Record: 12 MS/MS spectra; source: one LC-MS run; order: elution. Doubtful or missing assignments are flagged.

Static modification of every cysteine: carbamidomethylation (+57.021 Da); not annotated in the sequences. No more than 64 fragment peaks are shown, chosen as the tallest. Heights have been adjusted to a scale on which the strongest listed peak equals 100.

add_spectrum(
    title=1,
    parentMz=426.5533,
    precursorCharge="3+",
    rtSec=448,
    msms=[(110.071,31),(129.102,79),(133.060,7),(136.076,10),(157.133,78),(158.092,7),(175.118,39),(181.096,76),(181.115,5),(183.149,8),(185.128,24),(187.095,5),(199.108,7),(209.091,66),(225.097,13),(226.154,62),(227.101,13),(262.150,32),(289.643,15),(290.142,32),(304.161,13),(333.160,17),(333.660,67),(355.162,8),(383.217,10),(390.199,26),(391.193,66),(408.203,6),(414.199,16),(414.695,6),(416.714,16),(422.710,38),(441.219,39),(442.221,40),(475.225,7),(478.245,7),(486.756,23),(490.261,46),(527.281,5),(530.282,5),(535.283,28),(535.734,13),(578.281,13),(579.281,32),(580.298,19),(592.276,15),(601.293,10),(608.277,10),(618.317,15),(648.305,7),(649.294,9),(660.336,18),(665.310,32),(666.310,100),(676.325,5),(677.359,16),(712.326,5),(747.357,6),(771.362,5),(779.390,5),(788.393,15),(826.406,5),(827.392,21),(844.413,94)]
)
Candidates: {"(pyro)-EPPKPEQVESR": "more likely than not"}
Measured neutral mass: 1276.638 Da
Fragment annotation: {"844.41": "y7", "181.10": "a2", "209.09": "b2", "391.19": "y3", "226.15": "int PK", "490.26": "y4", "175.12": "y1", "422.71": "y7^2+", "262.15": "y2", "535.28": "y9^2+", "486.76": "y8^2+", "827.39": "y7-NH3", "660.34": "b6", "677.36": "int PPKPEQ", "414.20": "y7-NH3^2+", "788.39": "b7", "618.32": "y5", "227.10": "int PE", "601.29": "y5-NH3", "355.16": "int PEQ", "158.09": "y1-NH3", "478.25": "y8-NH3^2+", "199.11": "int PE-CO", "747.36": "y6", "187.10": "y3-H2O^2+", "771.36": "b7-NH3", "826.41": "y7-H2O"}

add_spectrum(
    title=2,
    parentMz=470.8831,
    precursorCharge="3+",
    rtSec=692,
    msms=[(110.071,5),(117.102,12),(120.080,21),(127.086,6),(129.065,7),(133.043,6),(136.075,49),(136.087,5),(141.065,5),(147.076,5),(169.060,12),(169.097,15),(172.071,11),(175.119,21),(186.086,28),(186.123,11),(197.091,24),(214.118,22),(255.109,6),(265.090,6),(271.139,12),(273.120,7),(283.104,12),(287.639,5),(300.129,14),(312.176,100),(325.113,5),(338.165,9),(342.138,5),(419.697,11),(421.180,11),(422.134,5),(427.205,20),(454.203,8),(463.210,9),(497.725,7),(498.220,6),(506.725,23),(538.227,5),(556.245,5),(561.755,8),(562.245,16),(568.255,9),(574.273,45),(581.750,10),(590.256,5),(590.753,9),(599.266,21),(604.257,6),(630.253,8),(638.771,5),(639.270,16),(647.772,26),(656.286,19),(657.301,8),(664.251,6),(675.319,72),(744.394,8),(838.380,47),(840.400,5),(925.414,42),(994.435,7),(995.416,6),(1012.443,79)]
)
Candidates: {"VNGQSSYTFDHR": "almost certain"}
PTMs: none
Chemical formula: C60H87N19O21
Explained intensity: 80%
Bond coverage: 11 of 11
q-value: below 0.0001
Taxon: Homo sapiens
Measured neutral mass: 1409.627 Da
Fragment annotation: {"312.18": "y2", "1012.44": "y8", "675.32": "y5", "136.08": "imm Y", "838.38": "y6", "574.27": "y4", "925.41": "y7", "186.09": "int GQ", "647.77": "y11-NH3^2+", "197.09": "b2-NH3", "506.73": "y8^2+", "214.12": "b2", "120.08": "imm F", "175.12": "y1", "599.27": "y10^2+", "427.21": "y3", "656.29": "y11^2+", "562.25": "y9-NH3^2+", "300.13": "int NGQ", "271.14": "b3", "419.70": "y6^2+", "172.07": "int NG", "186.12": "a2", "590.75": "y10-NH3^2+", "463.21": "y7^2+", "338.17": "y5^2+", "561.76": "y9-H2O^2+", "657.30": "y5-H2O", "454.20": "y7-H2O^2+", "497.73": "y8-H2O^2+", "994.44": "y8-H2O", "273.12": "int GQS", "255.11": "int GQS-H2O", "995.42": "y8-NH3", "590.26": "y10-H2O^2+", "110.07": "imm H", "287.64": "y4^2+"}

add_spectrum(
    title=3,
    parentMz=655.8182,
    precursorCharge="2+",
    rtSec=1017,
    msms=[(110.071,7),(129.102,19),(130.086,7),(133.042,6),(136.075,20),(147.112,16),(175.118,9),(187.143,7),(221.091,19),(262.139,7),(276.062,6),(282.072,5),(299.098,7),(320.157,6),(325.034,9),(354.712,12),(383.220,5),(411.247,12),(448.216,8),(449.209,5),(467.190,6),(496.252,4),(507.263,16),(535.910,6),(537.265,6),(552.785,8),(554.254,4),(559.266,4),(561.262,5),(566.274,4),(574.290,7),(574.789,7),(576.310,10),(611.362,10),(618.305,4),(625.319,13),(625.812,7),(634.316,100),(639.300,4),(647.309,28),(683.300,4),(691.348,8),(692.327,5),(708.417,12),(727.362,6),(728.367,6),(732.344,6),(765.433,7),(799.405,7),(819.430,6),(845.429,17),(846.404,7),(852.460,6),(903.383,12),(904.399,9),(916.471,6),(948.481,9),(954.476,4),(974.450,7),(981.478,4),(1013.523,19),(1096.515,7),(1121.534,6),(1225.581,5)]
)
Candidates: {"YGVEK(carb)DKWDK": "about even"}
Measured neutral mass: 1309.622 Da
Fragment annotation: {"647.31": "prec-NH3^2+", "136.08": "imm Y", "221.09": "b2", "129.10": "y1-H2O", "147.11": "y1", "576.31": "y4", "691.35": "y5", "448.22": "y3", "574.79": "y9^2+ isotope", "574.29": "y9^2+", "974.45": "y7-NH3", "262.14": "y2", "130.09": "y1-NH3", "846.40": "b7-NH3", "537.27": "y8-NH3^2+", "320.16": "b3", "449.21": "b4", "496.25": "y7^2+"}

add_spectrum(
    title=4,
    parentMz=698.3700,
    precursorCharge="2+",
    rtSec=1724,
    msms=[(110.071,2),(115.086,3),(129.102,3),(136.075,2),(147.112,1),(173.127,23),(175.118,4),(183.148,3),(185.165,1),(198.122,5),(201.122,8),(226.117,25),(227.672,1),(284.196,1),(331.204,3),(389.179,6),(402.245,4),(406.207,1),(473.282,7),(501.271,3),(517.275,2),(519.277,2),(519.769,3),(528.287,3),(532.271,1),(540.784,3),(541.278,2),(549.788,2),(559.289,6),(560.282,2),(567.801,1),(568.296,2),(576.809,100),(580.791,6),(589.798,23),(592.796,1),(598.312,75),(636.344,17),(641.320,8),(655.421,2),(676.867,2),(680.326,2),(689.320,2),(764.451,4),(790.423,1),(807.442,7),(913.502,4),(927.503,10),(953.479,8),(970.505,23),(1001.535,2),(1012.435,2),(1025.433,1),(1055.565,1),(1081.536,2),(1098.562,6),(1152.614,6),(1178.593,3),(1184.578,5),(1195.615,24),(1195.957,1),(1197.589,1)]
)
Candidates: {"TVPQYK(carb)YAAGVR": "highly likely"}
PTMs: carbamylation on K6
Chemical formula: C63H98N18O18
Explained intensity: 58%
Bond coverage: 9 of 11
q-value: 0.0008
Taxon: Homo sapiens
Measured neutral mass: 1394.725 Da
Fragment annotation: {"598.31": "y10^2+", "226.12": "int PQ", "1195.62": "y10", "970.51": "y8", "173.13": "a2", "589.80": "y10-NH3^2+", "636.34": "y6", "201.12": "b2", "953.48": "y8-NH3", "807.44": "y7", "473.28": "y5", "1098.56": "y9", "389.18": "int PQY", "198.12": "int PQ-CO", "175.12": "y1", "402.25": "y4", "331.20": "y3", "1178.59": "y10-NH3", "541.28": "y9-NH3^2+", "136.08": "imm Y", "549.79": "y9^2+", "560.28": "int PQYK(carb)", "1081.54": "y9-NH3", "790.42": "y7-NH3", "406.21": "int K(carb)YA"}

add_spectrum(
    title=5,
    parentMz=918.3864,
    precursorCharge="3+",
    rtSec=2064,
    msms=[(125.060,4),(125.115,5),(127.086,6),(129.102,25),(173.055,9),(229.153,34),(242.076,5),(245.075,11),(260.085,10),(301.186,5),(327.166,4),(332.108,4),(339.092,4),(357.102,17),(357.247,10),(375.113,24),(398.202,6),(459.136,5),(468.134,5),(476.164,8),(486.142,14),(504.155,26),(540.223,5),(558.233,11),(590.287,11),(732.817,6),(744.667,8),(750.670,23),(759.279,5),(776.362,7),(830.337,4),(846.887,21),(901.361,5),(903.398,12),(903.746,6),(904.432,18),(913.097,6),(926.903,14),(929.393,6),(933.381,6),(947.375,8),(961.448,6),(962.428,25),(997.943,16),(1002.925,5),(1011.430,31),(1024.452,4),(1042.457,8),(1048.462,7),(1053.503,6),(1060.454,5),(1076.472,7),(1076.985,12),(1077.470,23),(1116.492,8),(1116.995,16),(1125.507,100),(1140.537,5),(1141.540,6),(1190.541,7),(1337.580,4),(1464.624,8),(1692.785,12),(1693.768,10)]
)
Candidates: {"DGSDEPGTAACPNGSFHCTNTGYKPL": "almost certain"}
PTMs: only the fixed ones
Chemical formula: C114H169N33O43S2
Explained intensity: 59%
Bond coverage: 14 of 25
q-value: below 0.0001
Taxon: Homo sapiens
Measured neutral mass: 2752.137 Da
Fragment annotation: {"1125.51": "y21^2+", "229.15": "y2", "504.16": "b5", "962.43": "y17^2+", "375.11": "b4", "846.89": "y15^2+", "357.10": "b4-H2O", "997.94": "y18^2+", "1117.00": "y21-NH3^2+", "926.90": "y16^2+", "486.14": "b5-H2O", "1692.79": "y15", "1076.99": "y20^2+", "558.23": "int PGTAAC", "245.08": "int DE", "260.09": "b3", "357.25": "y3", "173.06": "b2", "476.16": "a5", "1116.49": "y21-H2O^2+", "1048.46": "y19^2+", "1190.54": "y10", "1053.50": "y9", "398.20": "int PGTAA", "901.36": "b10", "759.28": "b8", "242.08": "b3-H2O", "332.11": "int SDE", "327.17": "int PGTA"}

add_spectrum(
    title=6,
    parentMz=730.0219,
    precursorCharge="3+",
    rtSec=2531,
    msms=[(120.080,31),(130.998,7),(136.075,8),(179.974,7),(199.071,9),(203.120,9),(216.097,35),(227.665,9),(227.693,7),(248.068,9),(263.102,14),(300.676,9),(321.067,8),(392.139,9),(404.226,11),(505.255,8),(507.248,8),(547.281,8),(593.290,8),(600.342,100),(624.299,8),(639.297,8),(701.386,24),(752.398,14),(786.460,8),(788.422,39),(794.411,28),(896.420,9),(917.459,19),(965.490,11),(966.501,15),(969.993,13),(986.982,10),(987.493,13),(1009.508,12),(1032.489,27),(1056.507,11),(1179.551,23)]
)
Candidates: {"TNPPGGK(carb)GSGIFDESTPVQTR": "less likely"}
Measured neutral mass: 2187.044 Da
Fragment annotation: {"600.34": "y5", "788.42": "y7", "216.10": "b2", "120.08": "imm F", "1032.49": "y9", "701.39": "y6", "1179.55": "y10", "917.46": "y8", "263.10": "int FD", "1009.51": "b11", "404.23": "y3", "986.98": "y19^2+", "300.68": "y5^2+", "199.07": "b2-NH3", "896.42": "b10", "505.26": "b11^2+"}

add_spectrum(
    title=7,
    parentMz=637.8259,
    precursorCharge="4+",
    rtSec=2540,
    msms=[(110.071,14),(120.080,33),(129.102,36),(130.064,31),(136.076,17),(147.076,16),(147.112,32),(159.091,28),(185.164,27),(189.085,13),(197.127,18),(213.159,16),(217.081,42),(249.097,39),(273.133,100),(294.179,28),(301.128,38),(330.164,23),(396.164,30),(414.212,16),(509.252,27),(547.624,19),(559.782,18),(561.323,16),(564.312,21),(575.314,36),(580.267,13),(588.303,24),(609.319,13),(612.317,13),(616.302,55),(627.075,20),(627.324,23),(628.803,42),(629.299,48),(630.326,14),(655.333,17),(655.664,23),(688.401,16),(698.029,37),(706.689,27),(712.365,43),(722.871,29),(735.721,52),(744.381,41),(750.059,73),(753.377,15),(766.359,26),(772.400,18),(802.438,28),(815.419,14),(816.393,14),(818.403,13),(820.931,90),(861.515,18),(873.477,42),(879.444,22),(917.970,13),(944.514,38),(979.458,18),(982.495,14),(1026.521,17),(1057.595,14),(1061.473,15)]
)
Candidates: {"NWLK(carb)EGHPVTSEPSRPEPAVFK": "highly likely"}
PTMs: carbamylation on K4
Chemical formula: C115H174N32O34
Explained intensity: 41%
Bond coverage: 12 of 21
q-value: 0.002
Taxon: Homo sapiens
Measured neutral mass: 2547.274 Da
Fragment annotation: {"273.13": "a2", "820.93": "y15^2+", "750.06": "y20^3+", "712.37": "y19^3+", "301.13": "b2", "129.10": "y1-H2O", "120.08": "imm F", "147.11": "y1", "722.87": "y13^2+", "159.09": "imm W", "294.18": "y2", "655.66": "y18^3+ isotope", "564.31": "y10^2+", "547.62": "y15^3+", "197.13": "y3^2+", "772.40": "y14^2+", "655.33": "y18^3+", "414.21": "b3", "982.50": "y18^2+", "110.07": "imm H", "917.97": "y17^2+", "612.32": "y17^3+", "609.32": "y21^4+"}

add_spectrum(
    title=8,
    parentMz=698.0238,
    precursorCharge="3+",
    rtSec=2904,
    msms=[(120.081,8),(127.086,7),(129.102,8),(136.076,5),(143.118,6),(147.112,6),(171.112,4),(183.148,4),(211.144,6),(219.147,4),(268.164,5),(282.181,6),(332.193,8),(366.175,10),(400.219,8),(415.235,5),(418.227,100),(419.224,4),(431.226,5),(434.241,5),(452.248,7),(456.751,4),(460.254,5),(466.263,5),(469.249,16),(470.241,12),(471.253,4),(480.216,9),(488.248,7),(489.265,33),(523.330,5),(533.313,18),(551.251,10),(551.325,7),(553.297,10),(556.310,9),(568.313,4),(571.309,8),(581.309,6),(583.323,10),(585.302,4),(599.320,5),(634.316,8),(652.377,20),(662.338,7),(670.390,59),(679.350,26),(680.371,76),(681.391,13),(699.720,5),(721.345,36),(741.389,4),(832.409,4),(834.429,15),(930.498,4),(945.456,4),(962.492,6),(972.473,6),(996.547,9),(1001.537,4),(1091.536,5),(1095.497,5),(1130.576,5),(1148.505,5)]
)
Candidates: {"KMDVLK(carb)ATAEQISSQTGNK": "about even", "K(carb)MDVLKATAEQISSQTGNK": "about even"}
The site of the modification is ambiguous.
Taxon: Homo sapiens
Measured neutral mass: 2091.050 Da
Fragment annotation, assuming the first: {"721.35": "y7", "834.43": "y8", "634.32": "y6", "129.10": "y1-H2O", "962.49": "y9", "147.11": "y1", "415.24": "b7^2+", "1091.54": "y10", "1130.58": "b10", "456.75": "b8-H2O^2+", "419.22": "y4", "1001.54": "b9", "945.46": "y9-NH3", "930.50": "b8", "741.39": "b6-NH3"}

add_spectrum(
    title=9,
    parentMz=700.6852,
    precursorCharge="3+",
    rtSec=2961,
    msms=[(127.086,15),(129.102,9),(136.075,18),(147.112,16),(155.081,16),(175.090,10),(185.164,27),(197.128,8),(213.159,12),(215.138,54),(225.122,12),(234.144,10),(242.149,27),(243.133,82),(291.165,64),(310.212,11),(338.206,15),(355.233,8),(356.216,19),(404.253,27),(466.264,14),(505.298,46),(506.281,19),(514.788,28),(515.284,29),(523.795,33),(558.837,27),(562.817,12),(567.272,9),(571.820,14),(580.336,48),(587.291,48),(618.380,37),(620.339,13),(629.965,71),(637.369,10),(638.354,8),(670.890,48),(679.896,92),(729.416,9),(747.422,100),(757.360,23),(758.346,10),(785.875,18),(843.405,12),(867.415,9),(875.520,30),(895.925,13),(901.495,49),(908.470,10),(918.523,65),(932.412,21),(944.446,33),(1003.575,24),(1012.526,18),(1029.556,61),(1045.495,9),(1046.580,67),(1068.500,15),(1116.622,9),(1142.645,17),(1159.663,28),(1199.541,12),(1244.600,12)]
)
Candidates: {"IVPGYGPTAGAAISSHMDIDK": "highly likely"}
PTMs: none
Chemical formula: C92H146N24O30S
Explained intensity: 18%
Bond coverage: 10 of 20
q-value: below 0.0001
Taxon: Homo sapiens
Measured neutral mass: 2099.034 Da
Fragment annotation: {"629.97": "y19^3+", "944.45": "y19^2+", "185.16": "a2", "757.36": "y15^2+", "932.41": "y8", "785.88": "y16^2+", "136.08": "imm Y", "147.11": "y1", "895.93": "y18^2+", "1244.60": "y12", "213.16": "b2", "310.21": "b3", "758.35": "y6", "129.10": "y1-H2O", "1045.50": "y9", "867.42": "y17^2+"}

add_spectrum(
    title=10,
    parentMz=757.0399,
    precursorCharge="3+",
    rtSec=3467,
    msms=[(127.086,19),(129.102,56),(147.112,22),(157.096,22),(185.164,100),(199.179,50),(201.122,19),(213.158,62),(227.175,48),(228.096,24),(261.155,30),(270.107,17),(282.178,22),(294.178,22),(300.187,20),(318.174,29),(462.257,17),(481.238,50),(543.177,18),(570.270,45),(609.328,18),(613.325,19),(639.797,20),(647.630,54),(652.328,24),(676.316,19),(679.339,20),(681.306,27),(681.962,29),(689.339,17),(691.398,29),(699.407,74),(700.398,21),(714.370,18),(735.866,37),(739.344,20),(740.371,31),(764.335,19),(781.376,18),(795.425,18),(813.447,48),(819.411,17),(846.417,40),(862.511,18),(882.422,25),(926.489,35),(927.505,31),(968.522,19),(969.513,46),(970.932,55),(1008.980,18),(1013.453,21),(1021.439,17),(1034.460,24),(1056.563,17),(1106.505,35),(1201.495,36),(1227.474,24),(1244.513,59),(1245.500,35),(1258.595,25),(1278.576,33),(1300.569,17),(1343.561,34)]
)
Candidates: {"LVSLSAQNLVDCSTEK(carb)YGNK": "highly likely"}
PTMs: carbamylation on K16
Chemical formula: C95H157N27O35S
Explained intensity: 37%
Bond coverage: 13 of 19
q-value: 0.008
Taxon: Homo sapiens
Measured neutral mass: 2268.098 Da
Fragment annotation: {"185.16": "a2", "699.41": "b7", "213.16": "b2", "1244.51": "y10", "129.10": "y1-H2O", "481.24": "y4", "813.45": "b8", "1343.56": "y11", "261.16": "y2", "318.17": "y3", "882.42": "y7", "1227.47": "y10-NH3", "652.33": "y5", "147.11": "y1", "282.18": "b3-H2O", "300.19": "b3", "795.43": "b8-H2O", "781.38": "y6"}

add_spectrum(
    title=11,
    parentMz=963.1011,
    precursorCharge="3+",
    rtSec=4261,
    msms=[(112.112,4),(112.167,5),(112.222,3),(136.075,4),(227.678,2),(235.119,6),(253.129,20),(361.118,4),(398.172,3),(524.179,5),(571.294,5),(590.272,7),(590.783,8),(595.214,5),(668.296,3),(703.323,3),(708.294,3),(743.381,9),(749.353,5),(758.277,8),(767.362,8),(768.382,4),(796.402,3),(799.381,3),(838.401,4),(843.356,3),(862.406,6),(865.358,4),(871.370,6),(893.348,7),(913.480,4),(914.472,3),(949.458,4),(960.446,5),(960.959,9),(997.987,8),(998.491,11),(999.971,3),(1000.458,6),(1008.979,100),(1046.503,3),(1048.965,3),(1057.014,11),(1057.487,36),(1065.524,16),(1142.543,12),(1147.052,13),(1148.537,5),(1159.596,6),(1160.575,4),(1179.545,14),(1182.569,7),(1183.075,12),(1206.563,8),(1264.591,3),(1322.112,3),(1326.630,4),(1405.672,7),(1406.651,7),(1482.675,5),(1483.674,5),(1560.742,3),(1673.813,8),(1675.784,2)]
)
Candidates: no confident match
Measured neutral mass: 2886.281 Da

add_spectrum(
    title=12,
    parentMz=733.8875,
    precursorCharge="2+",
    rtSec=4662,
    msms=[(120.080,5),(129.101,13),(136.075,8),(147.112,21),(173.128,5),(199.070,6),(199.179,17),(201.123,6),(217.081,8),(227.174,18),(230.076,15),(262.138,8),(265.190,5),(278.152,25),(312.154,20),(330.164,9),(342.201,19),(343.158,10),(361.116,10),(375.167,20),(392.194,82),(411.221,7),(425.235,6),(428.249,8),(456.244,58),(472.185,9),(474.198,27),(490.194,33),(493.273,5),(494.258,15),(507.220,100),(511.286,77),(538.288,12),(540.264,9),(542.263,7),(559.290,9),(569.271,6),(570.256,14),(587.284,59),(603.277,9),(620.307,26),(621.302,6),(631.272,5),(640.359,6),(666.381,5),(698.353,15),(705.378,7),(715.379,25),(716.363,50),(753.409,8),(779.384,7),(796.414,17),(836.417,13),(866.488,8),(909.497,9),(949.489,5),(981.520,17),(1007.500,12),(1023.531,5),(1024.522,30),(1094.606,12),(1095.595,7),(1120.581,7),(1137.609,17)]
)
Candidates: {"ESILDLSK(carb)YIDK": "highly likely"}
PTMs: carbamylation on K8
Chemical formula: C65H107N15O23
Explained intensity: 26%
Bond coverage: 8 of 11
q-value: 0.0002
Taxon: Homo sapiens
Measured neutral mass: 1465.760 Da
Fragment annotation: {"456.24": "b8-H2O^2+", "1024.52": "y8", "147.11": "y1", "312.15": "b3-H2O", "342.20": "int ILD", "796.41": "y6", "1137.61": "y9", "129.10": "y1-H2O", "538.29": "y4", "1007.50": "y8-NH3", "909.50": "y7", "330.16": "b3", "540.26": "b5-H2O", "217.08": "b2", "262.14": "y2", "136.08": "imm Y", "779.38": "y6-NH3", "1120.58": "y9-NH3", "425.24": "b4-H2O", "199.07": "b2-H2O"}

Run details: This sample is of Homo sapiens origin. The sample: material: colon biopsy tissue; clinical group: severe ulcerative colitis; treatment: none (no infliximab history). The enzyme used for digestion was trypsin. These are HCD spectra acquired on Orbitrap Exploris 480.